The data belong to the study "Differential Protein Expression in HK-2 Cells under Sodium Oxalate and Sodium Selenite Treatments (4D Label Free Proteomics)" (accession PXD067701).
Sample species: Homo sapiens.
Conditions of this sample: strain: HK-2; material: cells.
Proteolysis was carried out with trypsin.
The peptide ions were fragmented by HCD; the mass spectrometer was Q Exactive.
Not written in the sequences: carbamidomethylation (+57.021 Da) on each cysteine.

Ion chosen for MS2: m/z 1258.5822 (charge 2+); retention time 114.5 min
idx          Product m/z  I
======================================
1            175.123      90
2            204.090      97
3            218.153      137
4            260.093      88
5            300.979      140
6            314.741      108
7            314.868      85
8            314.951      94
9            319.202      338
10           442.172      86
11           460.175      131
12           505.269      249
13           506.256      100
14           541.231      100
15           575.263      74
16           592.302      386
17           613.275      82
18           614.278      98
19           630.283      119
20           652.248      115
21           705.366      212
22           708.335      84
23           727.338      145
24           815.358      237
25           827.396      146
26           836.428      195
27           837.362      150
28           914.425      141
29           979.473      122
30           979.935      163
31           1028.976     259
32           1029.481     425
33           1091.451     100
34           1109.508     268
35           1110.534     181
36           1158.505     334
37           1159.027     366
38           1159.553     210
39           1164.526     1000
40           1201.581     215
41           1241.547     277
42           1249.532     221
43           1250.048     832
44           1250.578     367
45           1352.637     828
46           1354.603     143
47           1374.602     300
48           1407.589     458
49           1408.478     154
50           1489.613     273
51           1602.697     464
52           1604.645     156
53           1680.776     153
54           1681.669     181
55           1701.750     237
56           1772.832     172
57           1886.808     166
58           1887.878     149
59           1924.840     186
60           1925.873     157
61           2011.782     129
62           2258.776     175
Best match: AEGSDVANAVLDGADCIMLSGETAK plus a sodium ion in place of a proton (+21.982 Da), site not determined, fairly confident, 90%
Protein match: Pyruvate kinase PKM (PKM, P14618) | Observed mass: 2515.150 Da
Annotated peaks: 218.153 y2, 319.202 y3, 460.175 b5, 505.269 y5, 541.231 b6-H2O, 575.263 y6-NH3, 592.302 y6, 630.283 b7, 705.366 y7, 815.358 b9, 836.428 y8, 914.425 b10, 979.473 y19++, 1028.976 y20++, 1029.481 y20++ isotope, 1158.505 y23++, 1164.526 b12, 1250.048 parent-NH3++, 1352.637 y13, 1407.589 b15, 1489.613 y14, 1602.697 y15, 1701.750 y16, 1772.832 y17, 1924.840 b19